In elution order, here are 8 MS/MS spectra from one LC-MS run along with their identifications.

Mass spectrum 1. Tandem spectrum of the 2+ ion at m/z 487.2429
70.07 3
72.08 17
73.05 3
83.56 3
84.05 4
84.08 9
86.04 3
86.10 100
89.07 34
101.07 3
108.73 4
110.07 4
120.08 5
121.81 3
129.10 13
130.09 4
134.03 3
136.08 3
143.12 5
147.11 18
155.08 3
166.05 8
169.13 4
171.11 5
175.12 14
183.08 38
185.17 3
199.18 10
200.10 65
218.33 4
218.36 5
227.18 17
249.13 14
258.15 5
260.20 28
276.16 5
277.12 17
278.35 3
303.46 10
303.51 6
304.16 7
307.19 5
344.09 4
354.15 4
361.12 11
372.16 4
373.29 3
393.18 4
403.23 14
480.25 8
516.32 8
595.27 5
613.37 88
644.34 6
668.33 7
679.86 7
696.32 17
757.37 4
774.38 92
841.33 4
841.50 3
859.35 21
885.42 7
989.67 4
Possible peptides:
1. AQC[+58.0055]PIVER	strong, 90%
Peak annotations:
* 86.10 = L/I immonium
* 774.38 = y(6)
* 613.37 = y(5)
* 200.10 = b(2)
* 183.08 = b(2)-17
* 72.08 = V immonium
* 175.12 = y(1)
* 403.23 = y(3)
* 361.12 = b(3)
* 516.32 = y(4)
* 885.42 = y(7)-17
* 304.16 = y(2)
* 307.19 = y(5)^2
* 344.09 = b(3)-17
* 372.16 = int. C[+58.0055]PI
* 84.05 = E-18 immonium
* 70.07 = P immonium
* 101.07 = Q immonium

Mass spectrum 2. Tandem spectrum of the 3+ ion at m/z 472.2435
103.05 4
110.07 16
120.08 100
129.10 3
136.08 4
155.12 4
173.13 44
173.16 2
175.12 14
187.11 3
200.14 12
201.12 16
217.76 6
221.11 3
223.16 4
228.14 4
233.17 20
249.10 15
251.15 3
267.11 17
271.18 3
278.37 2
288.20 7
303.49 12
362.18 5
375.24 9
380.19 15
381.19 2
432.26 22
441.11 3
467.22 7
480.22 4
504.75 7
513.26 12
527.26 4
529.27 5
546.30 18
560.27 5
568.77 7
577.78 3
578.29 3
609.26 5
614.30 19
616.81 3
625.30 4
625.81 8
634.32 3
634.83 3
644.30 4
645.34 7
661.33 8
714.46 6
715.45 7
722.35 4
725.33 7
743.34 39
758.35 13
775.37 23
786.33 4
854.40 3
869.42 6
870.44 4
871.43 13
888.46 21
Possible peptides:
1. FLEHLNDNGSLR	strong, 90%
Modifications: none; Elemental formula: C61H95N19O20; Precursor error: +6.1 ppm
Peak annotations:
* 120.08 = F immonium
* 173.13 = int. SL-28
* 775.37 = y(7)
* 432.26 = y(4)
* 888.46 = y(8)
* 233.17 = a(2)
* 546.30 = y(5)
* 267.11 = int. EH
* 201.12 = int. SL
* 110.07 = H immonium
* 249.10 = int. EH-18
* 380.19 = int. LEH
* 175.12 = y(1)
* 871.43 = y(8)-17
* 758.35 = y(7)-17
* 200.14 = int. LN-28
* 513.26 = y(9)^2
* 375.24 = y(3)
* 661.33 = y(6)
* 625.81 = y(11)-17^2
* 288.20 = y(2)
* 504.75 = y(9)-17^2
* 568.77 = y(10)-18^2
* 869.42 = b(7)
* 529.27 = y(5)-17
* 362.18 = int. LEH-18
* 223.16 = int. HL-28
* 228.14 = int. LN
* 480.22 = int. HLND
* 870.44 = y(8)-18
* 527.26 = b(4)
* 644.30 = y(6)-17
* 251.15 = int. HL
* 577.78 = y(10)^2
* 271.18 = y(2)-17
* 634.32 = y(11)^2

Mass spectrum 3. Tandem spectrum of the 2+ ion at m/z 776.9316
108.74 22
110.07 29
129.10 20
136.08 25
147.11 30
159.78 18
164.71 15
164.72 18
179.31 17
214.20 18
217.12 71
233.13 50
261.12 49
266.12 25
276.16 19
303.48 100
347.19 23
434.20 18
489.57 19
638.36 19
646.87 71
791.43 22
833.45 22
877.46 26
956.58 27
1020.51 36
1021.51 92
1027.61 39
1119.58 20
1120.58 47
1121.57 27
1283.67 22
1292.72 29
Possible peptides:
1. YPHQAVNGLLLAEK	very strong, 99%
Modifications: none; Elemental formula: C71H113N19O20; Precursor error: +5.0 ppm
Peak annotations:
* 646.87 = y(12)^2
* 233.13 = a(2)
* 261.12 = b(2)
* 1027.61 = y(10)
* 147.11 = y(1)
* 110.07 = H immonium
* 1292.72 = y(12)
* 956.58 = y(9)
* 136.08 = Y immonium
* 347.19 = y(3)
* 129.10 = y(1)-18
* 638.36 = y(12)-17^2
* 276.16 = y(2)
* 434.20 = b(8)^2

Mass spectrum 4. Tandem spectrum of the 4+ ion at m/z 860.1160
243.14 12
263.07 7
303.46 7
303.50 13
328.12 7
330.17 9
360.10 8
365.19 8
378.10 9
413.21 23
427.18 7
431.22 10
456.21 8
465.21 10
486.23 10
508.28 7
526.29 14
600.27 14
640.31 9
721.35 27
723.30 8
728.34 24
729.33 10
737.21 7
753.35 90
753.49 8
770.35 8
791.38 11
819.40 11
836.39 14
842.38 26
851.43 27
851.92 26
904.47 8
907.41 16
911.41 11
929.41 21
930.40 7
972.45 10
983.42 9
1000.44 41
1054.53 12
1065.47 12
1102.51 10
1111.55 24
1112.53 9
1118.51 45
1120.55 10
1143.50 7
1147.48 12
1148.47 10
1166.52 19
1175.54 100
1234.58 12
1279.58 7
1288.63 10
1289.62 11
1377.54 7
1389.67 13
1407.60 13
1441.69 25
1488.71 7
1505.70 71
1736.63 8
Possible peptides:
1. ERAENQNSAM[Oxidation]DDEDDPVPEITSAHFEEAM[Oxidation]K	very strong, 99%
Modifications: oxidation on M10 and oxidation on M29; Elemental formula: C139H213N39O59S2; Precursor error: +1.2 ppm
Peak annotations:
* 753.35 = y(13)^2
* 1505.70 = y(13)
* 1000.44 = b(9)
* 721.35 = y(13)-64^2
* 842.38 = b(7)
* 728.34 = b(6)
* 929.41 = b(8)
* 1166.52 = y(10)
* 907.41 = y(7)
* 600.27 = b(5)
* 1065.47 = y(9)
* 1147.48 = b(10)
* 243.14 = int. EI
* 911.41 = b(8)-18
* 486.23 = b(4)
* 465.21 = b(8)^2
* 431.22 = int. EITS
* 972.45 = a(9)
* 1102.51 = y(10)-64
* 378.10 = int. M[Oxidation]DD
* 640.31 = y(11)^2
* 983.42 = b(9)-17
* 1736.63 = b(15)
* 365.19 = y(3)
* 770.35 = y(6)
* 456.21 = b(8)-18^2
* 360.10 = int. DDE
* 263.07 = int. M[Oxidation]D
* 328.12 = int. DDP
* 427.18 = int. DDPV
* 1279.58 = y(11)
* 1377.54 = b(12)

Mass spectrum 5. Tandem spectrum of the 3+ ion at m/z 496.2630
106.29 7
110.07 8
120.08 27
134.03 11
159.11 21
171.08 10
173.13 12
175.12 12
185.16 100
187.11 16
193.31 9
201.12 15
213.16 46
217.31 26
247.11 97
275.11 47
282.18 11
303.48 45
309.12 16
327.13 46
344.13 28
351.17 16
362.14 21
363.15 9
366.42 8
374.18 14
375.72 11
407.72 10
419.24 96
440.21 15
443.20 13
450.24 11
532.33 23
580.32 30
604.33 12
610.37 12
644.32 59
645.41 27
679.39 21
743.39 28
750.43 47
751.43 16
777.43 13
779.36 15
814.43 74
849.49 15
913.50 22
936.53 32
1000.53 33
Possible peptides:
1. VLC[+58.0055]LSVAVGHVGM[+15.9949]K	strong, 90%
Peak annotations:
* 185.16 = a(2)
* 814.43 = y(8)
* 644.32 = y(6)
* 750.43 = y(8)-64
* 213.16 = b(2)
* 1000.53 = y(10)
* 936.53 = y(10)-64
* 580.32 = y(6)-64
* 344.13 = int. C[+58.0055]LS-18
* 743.39 = y(7)
* 913.50 = y(9)
* 362.14 = int. C[+58.0055]LS
* 679.39 = y(7)-64
* 351.17 = y(3)
* 849.49 = y(9)-64
* 374.18 = b(3)
* 375.72 = y(8)-64^2
* 450.24 = y(4)
* 407.72 = y(8)^2
* 110.07 = H immonium

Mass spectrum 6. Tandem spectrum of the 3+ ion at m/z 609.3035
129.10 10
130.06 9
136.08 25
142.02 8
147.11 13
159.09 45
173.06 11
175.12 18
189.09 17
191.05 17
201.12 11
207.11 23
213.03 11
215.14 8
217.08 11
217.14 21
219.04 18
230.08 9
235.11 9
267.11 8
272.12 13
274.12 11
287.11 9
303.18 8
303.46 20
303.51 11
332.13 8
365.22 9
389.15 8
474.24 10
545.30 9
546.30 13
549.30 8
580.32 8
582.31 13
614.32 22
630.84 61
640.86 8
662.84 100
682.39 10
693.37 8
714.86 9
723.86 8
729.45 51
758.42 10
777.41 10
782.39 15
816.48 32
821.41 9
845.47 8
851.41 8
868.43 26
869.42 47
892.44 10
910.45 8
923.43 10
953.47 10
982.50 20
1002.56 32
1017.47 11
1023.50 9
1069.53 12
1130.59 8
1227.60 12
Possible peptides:
1. GC[+58.0055]IGLPPISHM[+15.9949]TLEQR	strong, 90%
Peak annotations:
* 662.84 = y(11)^2
* 630.84 = y(11)-64^2
* 614.32 = y(10)^2
* 219.04 = b(2)
* 175.12 = y(1)
* 191.05 = a(2)
* 582.31 = y(10)-64^2
* 1227.60 = y(10)
* 1017.47 = y(8)
* 953.47 = y(8)-64
* 545.30 = y(4)
* 389.15 = b(4)
* 332.13 = b(3)
* 303.18 = y(2)

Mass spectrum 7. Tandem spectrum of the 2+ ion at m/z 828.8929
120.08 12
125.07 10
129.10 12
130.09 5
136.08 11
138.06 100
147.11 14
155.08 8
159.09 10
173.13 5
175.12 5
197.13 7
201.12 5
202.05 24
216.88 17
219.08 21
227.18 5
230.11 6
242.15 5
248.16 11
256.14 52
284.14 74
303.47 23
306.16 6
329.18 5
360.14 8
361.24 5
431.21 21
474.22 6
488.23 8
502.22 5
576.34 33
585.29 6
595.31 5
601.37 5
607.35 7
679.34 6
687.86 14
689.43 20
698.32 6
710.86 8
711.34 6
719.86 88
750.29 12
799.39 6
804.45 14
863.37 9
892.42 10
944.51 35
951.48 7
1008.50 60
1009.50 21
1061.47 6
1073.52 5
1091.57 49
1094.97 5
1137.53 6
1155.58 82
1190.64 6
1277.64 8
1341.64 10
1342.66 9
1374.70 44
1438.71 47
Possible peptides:
1. AM[Oxidation]PWFGM[Oxidation]DIGGTLTK	very strong, 99%
Modifications: oxidation on M2 and oxidation on M7; Elemental formula: C74H113N17O22S2; Precursor error: +1.5 ppm
Peak annotations:
* 719.86 = y(13)^2
* 1155.58 = y(11)
* 1008.50 = y(10)
* 1091.57 = y(11)-64
* 1438.71 = y(13)
* 1374.70 = y(13)-64
* 944.51 = y(10)-64
* 576.34 = y(6)
* 219.08 = b(2)
* 431.21 = int. PWF
* 687.86 = y(13)-64^2
* 804.45 = y(8)
* 147.11 = y(1)
* 750.29 = int. PWFGM[Oxidation]D
* 120.08 = F immonium
* 129.10 = y(1)-18
* 248.16 = y(2)
* 159.09 = W immonium
* 155.08 = b(2)-64
* 710.86 = y(13)-18^2
* 488.23 = int. PWFG
* 951.48 = y(9)
* 711.34 = y(13)-17^2
* 130.09 = y(1)-17
* 361.24 = y(3)
* 329.18 = int. IGGT

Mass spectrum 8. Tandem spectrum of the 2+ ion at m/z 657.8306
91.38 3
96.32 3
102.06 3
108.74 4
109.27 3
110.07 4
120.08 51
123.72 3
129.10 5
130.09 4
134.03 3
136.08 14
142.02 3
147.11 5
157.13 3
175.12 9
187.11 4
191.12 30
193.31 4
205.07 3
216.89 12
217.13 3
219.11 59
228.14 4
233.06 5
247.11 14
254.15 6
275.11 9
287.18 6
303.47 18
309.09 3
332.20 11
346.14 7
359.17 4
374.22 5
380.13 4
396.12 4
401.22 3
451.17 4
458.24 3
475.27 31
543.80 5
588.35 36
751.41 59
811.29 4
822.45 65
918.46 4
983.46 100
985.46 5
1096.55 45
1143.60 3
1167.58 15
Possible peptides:
1. FALC[+58.0055]AYITQAR	strong, 90%
Peak annotations:
* 983.46 = y(8)
* 822.45 = y(7)
* 751.41 = y(6)
* 219.11 = b(2)
* 120.08 = F immonium
* 1096.55 = y(9)
* 588.35 = y(5)
* 475.27 = y(4)
* 191.12 = a(2)
* 1167.58 = y(10)
* 247.11 = int. LC[+58.0055]-28
* 136.08 = Y immonium
* 332.20 = b(3)
* 275.11 = int. LC[+58.0055]
* 175.12 = y(1)
* 346.14 = int. ALC[+58.0055]
* 374.22 = y(3)
* 233.06 = int. C[+58.0055]A
* 396.12 = int. C[+58.0055]AY
* 205.07 = int. C[+58.0055]A-28
* 458.24 = y(4)-17

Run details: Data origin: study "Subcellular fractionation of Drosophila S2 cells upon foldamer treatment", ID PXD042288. Organism(s): Drosophila melanogaster. The sample: material: cultured cells; medium: Schneider's Drosophila medium; time: 48 h. Protease used: trypsin. Instrument: Q Exactive HF (fragmentation by HCD).